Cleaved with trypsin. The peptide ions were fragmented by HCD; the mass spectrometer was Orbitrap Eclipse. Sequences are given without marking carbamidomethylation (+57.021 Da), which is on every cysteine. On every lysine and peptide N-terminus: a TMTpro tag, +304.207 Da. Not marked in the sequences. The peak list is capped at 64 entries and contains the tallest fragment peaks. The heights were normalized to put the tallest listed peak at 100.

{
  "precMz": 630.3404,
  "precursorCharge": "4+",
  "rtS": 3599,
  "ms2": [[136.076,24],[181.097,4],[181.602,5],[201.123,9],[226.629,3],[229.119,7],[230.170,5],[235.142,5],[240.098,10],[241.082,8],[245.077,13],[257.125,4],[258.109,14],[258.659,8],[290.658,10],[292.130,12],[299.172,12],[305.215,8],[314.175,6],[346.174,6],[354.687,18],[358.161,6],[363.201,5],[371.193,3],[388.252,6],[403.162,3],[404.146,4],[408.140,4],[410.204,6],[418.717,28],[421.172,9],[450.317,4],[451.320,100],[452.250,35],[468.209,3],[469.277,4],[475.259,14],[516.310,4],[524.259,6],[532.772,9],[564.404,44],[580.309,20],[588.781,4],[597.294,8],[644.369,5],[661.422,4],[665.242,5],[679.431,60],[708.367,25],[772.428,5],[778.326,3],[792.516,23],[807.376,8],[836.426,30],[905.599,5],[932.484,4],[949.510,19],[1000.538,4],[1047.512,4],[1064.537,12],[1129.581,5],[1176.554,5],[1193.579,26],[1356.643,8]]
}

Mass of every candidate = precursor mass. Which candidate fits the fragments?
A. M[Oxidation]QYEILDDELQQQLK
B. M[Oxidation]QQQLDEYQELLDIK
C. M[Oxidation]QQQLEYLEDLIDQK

M[Oxidation]QQQLDEYQELLDIK, option B.

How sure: 99%
Ions assigned: y1 at 451.320, y2 at 564.404, y3 at 679.431, y4 at 792.516, y5 at 905.599, b1 at 452.250, b2 at 580.309, b3 at 708.367, b4 at 836.426, b5 at 949.510, b6 at 1064.537, b7 at 1193.579, b8 at 1356.643, y3-H2O at 661.422, y4-NH3++ at 388.252, b2-CH4SO at 516.310, b3-CH4SO at 644.369, b4-CH4SO at 772.428, b5-NH3 at 932.484, b6-CH4SO at 1000.538, b6-NH3 at 1047.512, b7-CH4SO at 1129.581, b7-NH3 at 1176.554, internal LD-CO at 201.123, internal LD at 229.119, internal QE-H2O at 240.098, internal DE at 245.077, internal QQ at 257.125, internal QE at 258.109, internal YQ at 292.130, internal LDE at 358.161, internal QEL at 371.193, internal EYQ-H2O at 403.162, internal DEY at 408.140, internal EYQ at 421.172, Imm-Y at 136.076, whole tag at 305.215